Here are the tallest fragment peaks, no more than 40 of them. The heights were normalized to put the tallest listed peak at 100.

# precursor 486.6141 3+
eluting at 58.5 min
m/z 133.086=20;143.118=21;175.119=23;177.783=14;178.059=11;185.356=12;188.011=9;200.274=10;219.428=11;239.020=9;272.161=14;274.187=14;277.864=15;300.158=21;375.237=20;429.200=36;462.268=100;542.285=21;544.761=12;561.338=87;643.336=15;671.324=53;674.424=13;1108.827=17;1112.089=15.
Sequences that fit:
  [Carbamidomethyl]-LEELELLVSSLR	75%
  another sequence or form	25%
Precursor neutral mass: 1456.820 Da
Annotated peaks: 143.118: a1, 175.119: y1, 272.161: a2, 300.158: b2, 375.237: y3, 429.200: b3, 462.268: y4, 542.285: b4, 561.338: y5, 643.336: a5, 671.324: b5, 674.424: y6

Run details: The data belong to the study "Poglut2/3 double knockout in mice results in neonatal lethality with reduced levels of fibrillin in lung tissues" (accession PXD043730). The specimen is from Mus musculus. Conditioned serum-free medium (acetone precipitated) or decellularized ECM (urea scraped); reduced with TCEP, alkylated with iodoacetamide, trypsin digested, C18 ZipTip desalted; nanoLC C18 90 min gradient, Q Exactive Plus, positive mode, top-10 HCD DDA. The protease used was trypsin. Acquired with HCD fragmentation.